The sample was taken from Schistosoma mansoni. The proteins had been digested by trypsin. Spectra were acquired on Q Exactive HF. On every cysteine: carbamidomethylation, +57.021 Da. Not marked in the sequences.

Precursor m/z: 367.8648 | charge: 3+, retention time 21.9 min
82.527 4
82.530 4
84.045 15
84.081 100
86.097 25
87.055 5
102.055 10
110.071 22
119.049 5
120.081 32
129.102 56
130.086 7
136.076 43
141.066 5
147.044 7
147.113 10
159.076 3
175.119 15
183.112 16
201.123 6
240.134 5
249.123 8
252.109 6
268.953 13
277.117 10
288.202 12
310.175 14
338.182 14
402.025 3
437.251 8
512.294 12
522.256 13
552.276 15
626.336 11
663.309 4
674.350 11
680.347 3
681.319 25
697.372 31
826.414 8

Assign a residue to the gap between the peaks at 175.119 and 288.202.
gap=113.083; residue=leucine or isoleucine (L/I); residue mass=113.084

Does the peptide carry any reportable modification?
No modifications to list.

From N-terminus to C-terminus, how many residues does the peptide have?
9 residues.

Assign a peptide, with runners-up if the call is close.
#1 KFEANSHLR - very strong

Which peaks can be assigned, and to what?
84.05 immonium E-H2O
84.08 immonium K-NH3
86.10 immonium L/I
87.06 immonium N
102.06 immonium E
110.07 immonium H
120.08 immonium F
175.12 y1
288.20 y2
338.18 internal-SHL
512.29 y4
626.34 y5
680.35 y6-NH3
697.37 y6
826.41 y7

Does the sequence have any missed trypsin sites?
After K1; 1 in total.